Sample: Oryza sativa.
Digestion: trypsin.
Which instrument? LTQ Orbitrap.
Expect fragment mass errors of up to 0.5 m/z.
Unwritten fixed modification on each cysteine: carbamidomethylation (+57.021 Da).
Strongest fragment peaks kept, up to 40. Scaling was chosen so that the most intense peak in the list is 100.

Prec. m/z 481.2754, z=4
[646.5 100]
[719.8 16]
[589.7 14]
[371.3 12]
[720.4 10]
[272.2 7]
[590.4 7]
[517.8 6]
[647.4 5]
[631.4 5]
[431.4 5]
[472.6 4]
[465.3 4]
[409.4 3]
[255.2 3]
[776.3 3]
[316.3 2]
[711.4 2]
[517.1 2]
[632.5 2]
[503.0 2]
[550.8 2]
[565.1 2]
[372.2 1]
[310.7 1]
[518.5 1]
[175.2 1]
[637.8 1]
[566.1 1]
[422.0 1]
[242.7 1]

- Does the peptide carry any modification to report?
  No, none.

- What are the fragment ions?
  - b(12)^2+, 646.5
- y(13)^2+ or b(13)^2+, 719.8
- b(11)^2+ or y(16)^3+, 589.7
- y(3), 371.3
- y(2), 272.2
- y(5), 631.4
- y(2)-NH3, 255.2
- b(14)^2+, 776.3
- y(5)^2+, 316.3
- y(5) isotope, 632.5
- y(3) isotope, 372.2

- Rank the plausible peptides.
  #1 RVLDTHVEGGNLFIVPR | firm, 99%

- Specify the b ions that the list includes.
  b12 and b14.

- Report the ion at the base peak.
  m/z 646.5, ion b(12)^2+, the first 12 residues (RVLDTHVEGGNL), charge 2+.